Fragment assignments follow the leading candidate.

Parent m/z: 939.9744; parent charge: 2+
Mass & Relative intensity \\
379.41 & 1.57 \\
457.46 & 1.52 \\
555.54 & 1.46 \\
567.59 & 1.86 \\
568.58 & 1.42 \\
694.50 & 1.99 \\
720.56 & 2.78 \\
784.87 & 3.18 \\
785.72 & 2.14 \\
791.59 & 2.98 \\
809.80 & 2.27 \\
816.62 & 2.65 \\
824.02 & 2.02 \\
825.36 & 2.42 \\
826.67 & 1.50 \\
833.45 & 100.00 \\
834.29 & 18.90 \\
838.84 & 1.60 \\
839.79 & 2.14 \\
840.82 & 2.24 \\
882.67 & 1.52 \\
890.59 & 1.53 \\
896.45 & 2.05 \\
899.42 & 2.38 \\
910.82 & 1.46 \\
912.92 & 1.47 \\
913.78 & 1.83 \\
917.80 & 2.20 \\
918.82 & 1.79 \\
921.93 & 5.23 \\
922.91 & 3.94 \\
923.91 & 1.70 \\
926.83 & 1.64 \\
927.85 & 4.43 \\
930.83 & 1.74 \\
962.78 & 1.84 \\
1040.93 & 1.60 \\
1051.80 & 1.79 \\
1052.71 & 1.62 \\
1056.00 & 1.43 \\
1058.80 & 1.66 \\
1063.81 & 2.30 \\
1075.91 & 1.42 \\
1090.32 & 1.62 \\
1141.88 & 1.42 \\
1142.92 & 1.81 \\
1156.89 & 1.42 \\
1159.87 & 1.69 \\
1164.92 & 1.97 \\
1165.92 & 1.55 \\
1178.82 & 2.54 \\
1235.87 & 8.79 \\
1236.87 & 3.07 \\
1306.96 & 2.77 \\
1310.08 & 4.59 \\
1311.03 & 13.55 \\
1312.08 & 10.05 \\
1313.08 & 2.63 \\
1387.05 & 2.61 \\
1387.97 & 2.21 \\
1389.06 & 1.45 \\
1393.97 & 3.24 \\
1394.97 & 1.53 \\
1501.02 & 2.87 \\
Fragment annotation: y3 +FGR at 379.41, y6 +NNI at 720.56, y7 +L at 833.45, y8 +E at 962.78, y9 +T at 1063.81, y10 +D at 1178.82, y11 +G at 1235.87, y12 +A at 1306.96, y13 +S at 1393.97, y16²⁺ +LAA at 825.36, b10 at 917.80, b15 at 1501.02, y7 13C at 834.29, y11 13C at 1236.87, y13 13C at 1394.97
Peptide call: MVLAASAGDTELNNIFGR
Match probability: 0.99
Other contenders: -
Monoisotopic mass: 1877.9305 Da
Mass error: +2.0 ppm
Share of listed intensity explained: 56%
Backbone bonds with an ion: 10 of 17
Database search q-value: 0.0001

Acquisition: The origin of the sample is Selaginella moellendorffii. Conditions of this sample: run type: fraction series; material: green tissue; extract: native protein extract, size exclusion chromatography; fraction: SEC fraction 20. Proteins were proteolysed with trypsin. Spectra were acquired on Orbitrap Fusion Lumos. Expect fragment mass errors of up to 0.5 m/z.